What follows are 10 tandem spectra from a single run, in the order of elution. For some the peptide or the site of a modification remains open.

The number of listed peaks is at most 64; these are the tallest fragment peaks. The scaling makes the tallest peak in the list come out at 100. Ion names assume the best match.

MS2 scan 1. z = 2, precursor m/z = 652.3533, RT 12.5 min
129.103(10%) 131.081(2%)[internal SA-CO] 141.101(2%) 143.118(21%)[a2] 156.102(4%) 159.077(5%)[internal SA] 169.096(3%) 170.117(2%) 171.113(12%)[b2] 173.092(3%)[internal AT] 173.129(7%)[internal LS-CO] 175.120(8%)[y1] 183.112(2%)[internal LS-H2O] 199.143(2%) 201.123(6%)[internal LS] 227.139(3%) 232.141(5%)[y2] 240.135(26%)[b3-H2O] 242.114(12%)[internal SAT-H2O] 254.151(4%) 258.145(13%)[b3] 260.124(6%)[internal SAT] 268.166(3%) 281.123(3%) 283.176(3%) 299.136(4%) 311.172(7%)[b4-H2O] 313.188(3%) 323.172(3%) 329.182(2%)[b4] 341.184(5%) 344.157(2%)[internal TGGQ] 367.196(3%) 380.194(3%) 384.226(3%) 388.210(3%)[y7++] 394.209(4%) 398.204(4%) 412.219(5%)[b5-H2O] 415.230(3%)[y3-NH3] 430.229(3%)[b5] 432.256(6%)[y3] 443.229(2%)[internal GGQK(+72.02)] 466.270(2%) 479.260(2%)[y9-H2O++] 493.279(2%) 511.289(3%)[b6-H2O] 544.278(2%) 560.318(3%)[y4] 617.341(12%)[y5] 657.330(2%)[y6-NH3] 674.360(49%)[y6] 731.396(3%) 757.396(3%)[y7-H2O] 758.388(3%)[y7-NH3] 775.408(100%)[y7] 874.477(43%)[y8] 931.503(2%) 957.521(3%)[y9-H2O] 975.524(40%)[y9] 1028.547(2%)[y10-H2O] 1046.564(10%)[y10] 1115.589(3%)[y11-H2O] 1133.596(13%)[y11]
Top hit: GLSATVTGGQK(+72.02)GR
Certainty: good, 90%
Mods: lactylation on K11
Molecular formula: C53H94N18O20
Matched intensity: 84%
Bond coverage: 11 of 12
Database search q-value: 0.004
Observed mass: 1302.692 Da
Residues the ladder does not order: G1-L2

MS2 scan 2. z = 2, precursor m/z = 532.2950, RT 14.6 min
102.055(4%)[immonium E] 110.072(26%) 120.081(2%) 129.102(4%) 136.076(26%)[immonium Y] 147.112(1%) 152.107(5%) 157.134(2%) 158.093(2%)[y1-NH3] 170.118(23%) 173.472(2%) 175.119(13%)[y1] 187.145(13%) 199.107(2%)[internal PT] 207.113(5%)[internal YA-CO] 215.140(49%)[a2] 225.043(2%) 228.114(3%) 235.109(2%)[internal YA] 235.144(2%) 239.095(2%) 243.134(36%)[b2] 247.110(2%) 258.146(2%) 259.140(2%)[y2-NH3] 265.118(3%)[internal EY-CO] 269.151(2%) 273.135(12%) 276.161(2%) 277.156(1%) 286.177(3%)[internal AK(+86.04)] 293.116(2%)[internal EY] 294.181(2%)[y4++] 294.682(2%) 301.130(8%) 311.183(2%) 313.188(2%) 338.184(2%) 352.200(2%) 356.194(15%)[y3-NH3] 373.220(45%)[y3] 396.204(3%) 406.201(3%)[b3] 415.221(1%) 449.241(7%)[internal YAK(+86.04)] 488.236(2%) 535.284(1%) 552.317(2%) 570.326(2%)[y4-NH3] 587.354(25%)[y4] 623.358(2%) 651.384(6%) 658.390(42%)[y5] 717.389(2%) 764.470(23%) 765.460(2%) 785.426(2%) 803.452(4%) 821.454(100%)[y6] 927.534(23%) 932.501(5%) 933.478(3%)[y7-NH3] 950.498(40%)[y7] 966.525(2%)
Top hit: IEYAK(+86.04)PTR
Certainty: good, 90%
Mods: hydroxyisobutyrylation on K5
Molecular formula: C48H78N12O15
Matched intensity: 68%
Bond coverage: 6 of 7
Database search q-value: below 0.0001
Observed mass: 1062.575 Da
Residues the ladder does not order: P6-T7

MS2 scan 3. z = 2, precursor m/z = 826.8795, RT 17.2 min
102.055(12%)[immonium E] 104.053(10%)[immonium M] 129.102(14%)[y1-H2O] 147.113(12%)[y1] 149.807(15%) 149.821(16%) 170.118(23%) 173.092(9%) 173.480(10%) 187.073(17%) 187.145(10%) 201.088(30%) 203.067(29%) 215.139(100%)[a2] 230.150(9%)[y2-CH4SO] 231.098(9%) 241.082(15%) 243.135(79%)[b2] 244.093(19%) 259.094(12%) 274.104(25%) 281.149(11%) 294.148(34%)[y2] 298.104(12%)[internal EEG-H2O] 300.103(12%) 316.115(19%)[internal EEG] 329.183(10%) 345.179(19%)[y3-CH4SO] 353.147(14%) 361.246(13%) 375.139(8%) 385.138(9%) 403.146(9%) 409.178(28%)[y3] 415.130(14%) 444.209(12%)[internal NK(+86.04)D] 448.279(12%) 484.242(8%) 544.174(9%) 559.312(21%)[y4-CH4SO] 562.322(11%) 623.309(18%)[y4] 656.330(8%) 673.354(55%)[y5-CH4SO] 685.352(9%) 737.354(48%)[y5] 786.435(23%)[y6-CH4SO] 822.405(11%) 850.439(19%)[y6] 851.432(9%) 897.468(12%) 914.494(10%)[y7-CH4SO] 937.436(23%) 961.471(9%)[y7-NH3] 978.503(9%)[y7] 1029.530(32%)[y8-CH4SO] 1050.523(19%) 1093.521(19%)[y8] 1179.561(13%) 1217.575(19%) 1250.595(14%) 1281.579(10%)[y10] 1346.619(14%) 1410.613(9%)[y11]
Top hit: IEEGMDQINK(+86.04)DM(+15.99)K
Certainty: good, 90%
Mods: hydroxyisobutyrylation on K10 and oxidation on M12
Molecular formula: C67H113N17O27S2
Matched intensity: 55%
Bond coverage: 10 of 12
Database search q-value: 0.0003
Observed mass: 1651.744 Da
Residues the ladder does not order: I1-E2, G4-M5

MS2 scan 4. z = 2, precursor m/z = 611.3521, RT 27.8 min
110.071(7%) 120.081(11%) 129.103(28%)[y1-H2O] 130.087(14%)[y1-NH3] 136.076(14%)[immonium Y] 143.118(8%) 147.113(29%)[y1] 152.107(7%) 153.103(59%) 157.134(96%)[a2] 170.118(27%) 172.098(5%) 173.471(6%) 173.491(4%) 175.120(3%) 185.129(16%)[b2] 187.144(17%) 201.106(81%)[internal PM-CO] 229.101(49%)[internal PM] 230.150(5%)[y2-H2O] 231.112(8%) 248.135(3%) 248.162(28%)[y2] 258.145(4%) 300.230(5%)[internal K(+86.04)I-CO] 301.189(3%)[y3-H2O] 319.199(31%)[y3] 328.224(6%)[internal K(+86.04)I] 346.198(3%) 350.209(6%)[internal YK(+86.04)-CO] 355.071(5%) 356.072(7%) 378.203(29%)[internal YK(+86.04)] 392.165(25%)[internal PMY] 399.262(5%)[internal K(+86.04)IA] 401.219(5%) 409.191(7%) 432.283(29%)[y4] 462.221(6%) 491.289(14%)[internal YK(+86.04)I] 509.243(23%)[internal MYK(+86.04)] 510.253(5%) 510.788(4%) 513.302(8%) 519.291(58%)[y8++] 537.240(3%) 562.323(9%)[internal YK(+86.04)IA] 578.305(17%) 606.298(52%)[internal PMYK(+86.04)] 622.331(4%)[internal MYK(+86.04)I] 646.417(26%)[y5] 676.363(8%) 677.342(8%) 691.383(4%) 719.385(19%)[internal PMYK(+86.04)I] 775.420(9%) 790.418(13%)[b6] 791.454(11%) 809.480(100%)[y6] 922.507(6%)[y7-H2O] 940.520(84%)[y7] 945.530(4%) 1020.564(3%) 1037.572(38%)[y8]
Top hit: AIPMYK(+86.04)IATK
Certainty: good, 90%
Mods: hydroxyisobutyrylation on K6
Molecular formula: C57H96N12O15S
Matched intensity: 77%
Bond coverage: 8 of 9
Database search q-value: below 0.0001
Observed mass: 1220.690 Da
Residues the ladder does not order: A1-I2

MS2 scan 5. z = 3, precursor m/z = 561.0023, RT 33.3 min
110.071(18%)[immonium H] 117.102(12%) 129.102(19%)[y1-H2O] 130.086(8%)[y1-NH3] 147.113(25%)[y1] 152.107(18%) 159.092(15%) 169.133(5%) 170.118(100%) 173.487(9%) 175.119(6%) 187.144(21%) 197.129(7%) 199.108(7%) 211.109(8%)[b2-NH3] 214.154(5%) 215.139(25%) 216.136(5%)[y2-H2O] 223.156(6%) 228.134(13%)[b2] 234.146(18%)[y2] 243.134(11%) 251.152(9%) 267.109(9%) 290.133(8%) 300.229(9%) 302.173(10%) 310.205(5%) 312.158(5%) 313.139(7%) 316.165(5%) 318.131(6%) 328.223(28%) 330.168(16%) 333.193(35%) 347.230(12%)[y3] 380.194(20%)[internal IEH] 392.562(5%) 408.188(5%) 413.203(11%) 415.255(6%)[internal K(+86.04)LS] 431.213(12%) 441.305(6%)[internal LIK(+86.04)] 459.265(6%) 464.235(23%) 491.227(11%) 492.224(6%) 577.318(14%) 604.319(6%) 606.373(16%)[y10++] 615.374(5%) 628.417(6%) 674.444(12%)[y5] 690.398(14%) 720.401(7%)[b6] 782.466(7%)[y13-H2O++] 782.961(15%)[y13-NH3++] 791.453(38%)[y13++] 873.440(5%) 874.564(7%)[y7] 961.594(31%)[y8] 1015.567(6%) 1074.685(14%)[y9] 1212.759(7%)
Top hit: VQIEHISSLIK(+86.04)LSK
Certainty: good, 85%
Mods: hydroxyisobutyrylation on K11
Molecular formula: C76H133N19O23
Matched intensity: 36%
Bond coverage: 10 of 13
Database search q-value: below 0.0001
Observed mass: 1679.985 Da
Residues the ladder does not order: I3-E4, S8-L9, I10-K11

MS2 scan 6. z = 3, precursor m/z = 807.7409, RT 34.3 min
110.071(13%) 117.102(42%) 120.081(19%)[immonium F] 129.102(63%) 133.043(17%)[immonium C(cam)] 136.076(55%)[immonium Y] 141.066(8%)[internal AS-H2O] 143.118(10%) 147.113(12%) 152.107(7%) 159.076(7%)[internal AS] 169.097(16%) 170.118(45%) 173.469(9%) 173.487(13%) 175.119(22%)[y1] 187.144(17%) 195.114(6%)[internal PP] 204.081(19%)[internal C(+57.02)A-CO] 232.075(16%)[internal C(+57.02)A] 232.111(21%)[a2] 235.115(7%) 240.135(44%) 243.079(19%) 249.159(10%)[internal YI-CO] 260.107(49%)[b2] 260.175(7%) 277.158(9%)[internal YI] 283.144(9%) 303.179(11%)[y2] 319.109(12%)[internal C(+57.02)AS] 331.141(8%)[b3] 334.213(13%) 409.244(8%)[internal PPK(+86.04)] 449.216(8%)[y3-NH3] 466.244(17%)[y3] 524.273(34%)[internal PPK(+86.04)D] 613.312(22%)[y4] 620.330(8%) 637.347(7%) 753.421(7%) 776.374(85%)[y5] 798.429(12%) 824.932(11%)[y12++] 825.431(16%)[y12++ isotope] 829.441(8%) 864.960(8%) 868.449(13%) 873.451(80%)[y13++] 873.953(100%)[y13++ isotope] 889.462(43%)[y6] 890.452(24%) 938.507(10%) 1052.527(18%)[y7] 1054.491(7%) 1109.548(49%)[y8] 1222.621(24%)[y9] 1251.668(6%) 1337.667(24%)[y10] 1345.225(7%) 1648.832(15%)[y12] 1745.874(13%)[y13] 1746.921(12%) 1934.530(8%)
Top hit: VC(+57.02)ASEKPPK(+86.04)DLGYIYFYQR selected as M+1
Certainty: good, 90%
Mods: carbamidomethylation on C2 and hydroxyisobutyrylation on K9
Molecular formula: C112H166N26O32S
Matched intensity: 64%
Bond coverage: 14 of 18
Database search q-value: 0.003
Observed mass: 2420.201 Da (M+1 peak)
Residues the ladder does not order: V1-C2, S4-K6, P8-K9

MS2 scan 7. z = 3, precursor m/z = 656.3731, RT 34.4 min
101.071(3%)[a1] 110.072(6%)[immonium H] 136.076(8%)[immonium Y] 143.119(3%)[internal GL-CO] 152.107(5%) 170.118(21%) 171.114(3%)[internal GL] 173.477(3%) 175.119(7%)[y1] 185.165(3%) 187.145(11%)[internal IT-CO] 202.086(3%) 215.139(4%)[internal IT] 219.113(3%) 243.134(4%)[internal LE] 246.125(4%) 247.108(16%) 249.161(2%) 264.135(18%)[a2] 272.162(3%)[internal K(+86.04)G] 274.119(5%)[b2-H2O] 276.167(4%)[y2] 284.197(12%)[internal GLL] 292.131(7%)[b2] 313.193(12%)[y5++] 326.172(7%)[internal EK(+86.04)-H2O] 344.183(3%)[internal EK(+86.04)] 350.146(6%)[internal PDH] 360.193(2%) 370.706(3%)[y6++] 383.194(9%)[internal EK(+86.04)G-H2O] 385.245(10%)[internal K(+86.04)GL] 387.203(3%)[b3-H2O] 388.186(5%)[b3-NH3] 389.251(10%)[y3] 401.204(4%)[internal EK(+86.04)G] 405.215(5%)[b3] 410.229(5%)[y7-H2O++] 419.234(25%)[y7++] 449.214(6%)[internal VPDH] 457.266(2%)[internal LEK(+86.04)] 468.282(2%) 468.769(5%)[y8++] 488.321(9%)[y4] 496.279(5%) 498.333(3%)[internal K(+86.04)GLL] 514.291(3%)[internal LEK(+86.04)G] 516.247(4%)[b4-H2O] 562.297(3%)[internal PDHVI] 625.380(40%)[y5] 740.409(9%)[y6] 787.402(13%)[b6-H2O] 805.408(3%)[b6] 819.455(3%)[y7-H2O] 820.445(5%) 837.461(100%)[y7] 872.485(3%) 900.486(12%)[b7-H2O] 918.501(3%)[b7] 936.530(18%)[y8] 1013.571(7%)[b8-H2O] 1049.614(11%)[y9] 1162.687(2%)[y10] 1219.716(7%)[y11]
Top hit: QYLEK(+86.04)GLLVPDHVITR
Certainty: good, 90%
Mods: hydroxyisobutyrylation on K5
Molecular formula: C90H147N23O26
Matched intensity: 86%
Bond coverage: 13 of 15
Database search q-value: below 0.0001
Observed mass: 1966.097 Da
Residues the ladder does not order: Q1-Y2, E4-K5

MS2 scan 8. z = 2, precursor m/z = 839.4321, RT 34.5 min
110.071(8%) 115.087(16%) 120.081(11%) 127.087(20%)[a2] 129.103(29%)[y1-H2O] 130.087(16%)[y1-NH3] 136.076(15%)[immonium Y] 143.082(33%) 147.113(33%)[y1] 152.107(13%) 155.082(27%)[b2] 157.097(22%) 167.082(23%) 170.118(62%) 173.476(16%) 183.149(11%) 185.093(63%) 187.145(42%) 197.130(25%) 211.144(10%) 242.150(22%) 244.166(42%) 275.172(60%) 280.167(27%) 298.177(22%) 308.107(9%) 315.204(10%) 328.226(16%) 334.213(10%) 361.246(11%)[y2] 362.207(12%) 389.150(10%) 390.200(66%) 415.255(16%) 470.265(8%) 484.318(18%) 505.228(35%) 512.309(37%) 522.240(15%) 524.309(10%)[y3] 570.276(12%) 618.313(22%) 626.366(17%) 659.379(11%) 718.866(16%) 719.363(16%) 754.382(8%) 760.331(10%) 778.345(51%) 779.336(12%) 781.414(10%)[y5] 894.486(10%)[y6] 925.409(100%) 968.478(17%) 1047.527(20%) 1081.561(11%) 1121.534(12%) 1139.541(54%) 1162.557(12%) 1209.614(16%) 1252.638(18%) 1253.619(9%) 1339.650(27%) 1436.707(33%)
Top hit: GPLSENWIQEYK(+86.04)K
Certainty: tentative, 40%
Observed mass: 1676.850 Da

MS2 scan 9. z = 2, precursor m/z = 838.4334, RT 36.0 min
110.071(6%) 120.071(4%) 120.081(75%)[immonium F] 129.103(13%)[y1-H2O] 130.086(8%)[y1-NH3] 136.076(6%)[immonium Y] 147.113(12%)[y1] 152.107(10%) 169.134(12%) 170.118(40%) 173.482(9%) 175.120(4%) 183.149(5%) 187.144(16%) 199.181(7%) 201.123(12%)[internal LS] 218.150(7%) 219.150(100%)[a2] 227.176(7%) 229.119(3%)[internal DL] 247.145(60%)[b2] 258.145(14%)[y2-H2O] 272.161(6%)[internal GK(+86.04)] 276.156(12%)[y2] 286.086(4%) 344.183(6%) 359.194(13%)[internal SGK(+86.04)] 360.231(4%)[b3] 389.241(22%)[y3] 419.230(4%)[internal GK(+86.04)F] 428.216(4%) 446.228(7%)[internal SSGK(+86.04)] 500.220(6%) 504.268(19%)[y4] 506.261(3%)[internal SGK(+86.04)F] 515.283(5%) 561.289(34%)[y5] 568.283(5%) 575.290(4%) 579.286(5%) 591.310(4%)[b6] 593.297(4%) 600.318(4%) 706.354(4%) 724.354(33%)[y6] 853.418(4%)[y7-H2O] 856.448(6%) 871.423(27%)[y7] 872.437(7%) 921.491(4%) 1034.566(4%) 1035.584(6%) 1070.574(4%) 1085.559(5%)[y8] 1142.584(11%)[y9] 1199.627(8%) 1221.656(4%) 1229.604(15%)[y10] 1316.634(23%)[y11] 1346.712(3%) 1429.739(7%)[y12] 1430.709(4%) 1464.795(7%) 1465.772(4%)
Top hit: FVLSSGK(+86.04)FYGDLEK
Certainty: good, 90%
Mods: hydroxyisobutyrylation on K7
Molecular formula: C79H118N16O24
Matched intensity: 70%
Bond coverage: 12 of 13
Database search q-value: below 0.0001
Observed mass: 1674.852 Da
Residues the ladder does not order: F1-V2

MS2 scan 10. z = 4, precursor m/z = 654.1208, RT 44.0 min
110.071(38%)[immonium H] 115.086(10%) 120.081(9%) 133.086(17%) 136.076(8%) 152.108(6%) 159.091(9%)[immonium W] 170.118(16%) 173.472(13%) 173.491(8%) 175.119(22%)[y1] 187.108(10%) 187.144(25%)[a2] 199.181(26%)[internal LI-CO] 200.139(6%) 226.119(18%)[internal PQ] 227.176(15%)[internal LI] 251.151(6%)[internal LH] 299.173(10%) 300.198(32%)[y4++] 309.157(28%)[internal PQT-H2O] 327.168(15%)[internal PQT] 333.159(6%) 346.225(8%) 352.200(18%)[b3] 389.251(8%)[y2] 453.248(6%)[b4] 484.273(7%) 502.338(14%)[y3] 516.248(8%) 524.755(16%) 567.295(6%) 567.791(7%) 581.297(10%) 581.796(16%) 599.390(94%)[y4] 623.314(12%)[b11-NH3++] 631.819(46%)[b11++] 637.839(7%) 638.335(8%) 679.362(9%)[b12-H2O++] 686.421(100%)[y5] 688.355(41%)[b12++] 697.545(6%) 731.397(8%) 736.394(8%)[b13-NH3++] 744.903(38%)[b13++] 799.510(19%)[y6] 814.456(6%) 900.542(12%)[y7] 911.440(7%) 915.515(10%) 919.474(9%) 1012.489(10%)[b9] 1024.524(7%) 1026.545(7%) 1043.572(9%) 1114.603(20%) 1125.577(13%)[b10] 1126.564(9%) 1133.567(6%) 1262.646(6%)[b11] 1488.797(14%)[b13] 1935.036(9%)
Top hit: TLHTTASNWLHLIPQTLSPLK(+86.04)R
Certainty: good, 90%
Mods: hydroxyisobutyrylation on K21
Molecular formula: C119H193N33O33
Matched intensity: 68%
Bond coverage: 14 of 21
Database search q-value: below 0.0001
Observed mass: 2612.454 Da
Residues the ladder does not order: T1-H3, T5-W9, P14-Q15

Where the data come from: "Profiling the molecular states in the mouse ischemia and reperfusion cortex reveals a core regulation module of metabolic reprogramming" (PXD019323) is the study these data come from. In terms of species, the sample is from Mus musculus. Digestion of the proteins employed trypsin. Mass spectrometer: Q Exactive Plus. Fragmentation method: HCD.